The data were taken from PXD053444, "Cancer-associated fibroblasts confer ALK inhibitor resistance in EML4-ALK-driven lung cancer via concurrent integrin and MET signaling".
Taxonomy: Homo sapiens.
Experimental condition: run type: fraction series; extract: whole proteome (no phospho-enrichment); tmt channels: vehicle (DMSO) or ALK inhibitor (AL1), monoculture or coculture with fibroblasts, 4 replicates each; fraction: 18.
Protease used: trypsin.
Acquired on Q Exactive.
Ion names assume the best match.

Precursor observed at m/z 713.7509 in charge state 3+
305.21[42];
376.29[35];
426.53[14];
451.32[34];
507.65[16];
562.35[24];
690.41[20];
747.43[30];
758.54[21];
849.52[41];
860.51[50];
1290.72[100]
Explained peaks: 305.21 = cleaved tag, 376.29 = a1, 451.32 = y1, 562.35 = b3, 690.41 = b4, 747.43 = b5, 849.52 = y4, 860.51 = b6, 1290.72 = b10
Top hit: (tmtpro)-VSAQGITLTDNQRK(tmtpro)
Est. probability: 90%
Modifications: a TMTpro tag on the N-terminus and a TMTpro tag on K14
Monoisotopic mass: 2138.2305 Da
Cleavages seen: 6 of 13
Residues whose order the peaks leave open: V1-A3, T7-D10, N11-R13